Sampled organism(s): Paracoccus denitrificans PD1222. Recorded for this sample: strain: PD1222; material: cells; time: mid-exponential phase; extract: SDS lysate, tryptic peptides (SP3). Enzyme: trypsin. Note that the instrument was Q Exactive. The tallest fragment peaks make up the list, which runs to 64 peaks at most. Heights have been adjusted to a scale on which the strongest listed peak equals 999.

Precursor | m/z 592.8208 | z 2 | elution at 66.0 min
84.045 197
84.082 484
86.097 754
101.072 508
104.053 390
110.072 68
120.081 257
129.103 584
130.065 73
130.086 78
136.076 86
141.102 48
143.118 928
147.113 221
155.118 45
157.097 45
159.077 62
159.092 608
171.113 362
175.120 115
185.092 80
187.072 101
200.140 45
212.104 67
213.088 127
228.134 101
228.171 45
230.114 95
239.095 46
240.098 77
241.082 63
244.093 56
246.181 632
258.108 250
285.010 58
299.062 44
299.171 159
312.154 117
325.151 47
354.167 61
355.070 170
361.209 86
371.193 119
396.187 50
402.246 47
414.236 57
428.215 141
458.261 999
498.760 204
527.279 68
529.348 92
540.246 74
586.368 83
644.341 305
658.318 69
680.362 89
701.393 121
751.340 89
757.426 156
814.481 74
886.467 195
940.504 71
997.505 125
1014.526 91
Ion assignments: 458.261: y4 | 143.118: a2 | 86.097: immonium L/I | 246.181: y2 | 159.092: immonium W | 129.103: y1-18 | 101.072: immonium Q | 84.082: immonium K-17 | 171.113: b2 | 644.341: y5 | 258.108: internal QE | 147.113: y1 | 498.760: y8-18^2 | 84.045: immonium E-18 | 886.467: y7 | 299.171: b3 | 757.426: y6 | 428.215: b4 | 213.088: internal PD | 997.505: y8-17 | 371.193: internal QEL | 312.154: internal PDV | 228.134: internal VQ | 230.114: internal QE-28 | 1014.526: y8 | 361.209: y3 | 185.092: internal PD-28 | 130.086: y1-17 | 240.098: internal QE-18 | 200.140: internal VQ-28 | 228.171: y2-18
Putative peptide: AVQELWPDVK (confidence 0.80); or AVQEIWPDVK (confidence 0.20)
Leucine and isoleucine cannot be told apart here.
Measured neutral mass: 1183.627 Da